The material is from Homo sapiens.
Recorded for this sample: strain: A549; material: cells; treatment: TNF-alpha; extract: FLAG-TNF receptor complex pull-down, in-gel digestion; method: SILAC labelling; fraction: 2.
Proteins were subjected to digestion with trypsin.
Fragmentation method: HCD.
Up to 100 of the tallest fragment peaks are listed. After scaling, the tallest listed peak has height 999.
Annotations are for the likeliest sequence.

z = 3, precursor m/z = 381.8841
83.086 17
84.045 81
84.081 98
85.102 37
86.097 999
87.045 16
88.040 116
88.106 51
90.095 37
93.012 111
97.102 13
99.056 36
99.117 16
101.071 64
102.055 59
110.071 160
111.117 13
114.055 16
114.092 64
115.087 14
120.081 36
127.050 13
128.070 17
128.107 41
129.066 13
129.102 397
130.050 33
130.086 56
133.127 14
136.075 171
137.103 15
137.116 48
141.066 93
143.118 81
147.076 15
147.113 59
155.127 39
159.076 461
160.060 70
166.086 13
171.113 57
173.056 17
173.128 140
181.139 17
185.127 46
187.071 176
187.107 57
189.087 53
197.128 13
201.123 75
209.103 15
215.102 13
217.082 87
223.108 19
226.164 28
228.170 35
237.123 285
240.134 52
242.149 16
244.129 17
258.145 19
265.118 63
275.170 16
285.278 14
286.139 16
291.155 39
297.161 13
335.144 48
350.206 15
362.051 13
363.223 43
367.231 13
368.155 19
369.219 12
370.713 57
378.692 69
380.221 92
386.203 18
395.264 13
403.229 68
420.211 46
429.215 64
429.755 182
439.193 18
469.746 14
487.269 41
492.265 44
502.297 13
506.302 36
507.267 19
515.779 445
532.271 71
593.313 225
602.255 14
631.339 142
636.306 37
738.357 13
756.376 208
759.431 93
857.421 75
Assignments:
mz,ion
147.113,y1
275.170,y2
403.229,y3
532.271,y4
631.339,y5
759.431,y6
380.221,y6^2+
429.755,y7^2+
487.269,y8^2+
515.779,y9^2+
171.113,b2
286.139,b3
129.102,y1-H2O
130.086,y1-NH3
386.203,y3-NH3
507.267,y9-NH3^2+
143.118,a2
258.145,a3
84.045,immonium E-H2O
84.081,immonium K-NH3
86.097,immonium L/I
88.040,immonium D
101.071,immonium Q
102.055,immonium E
Top candidate: LGDVKVEQQK (prob. 0.99)
Modified residues: none; Monoisotopic mass: 1142.6295 Da; Precursor error: +0.8 ppm; Explained intensity: 45%; Bond coverage: 9 of 9; From protein: MAX gene-associated protein (MGA, Q8IWI9); Protein positions: 2109-2118; Observed mass: 1142.630 Da; Order not fixed by the main ion series: none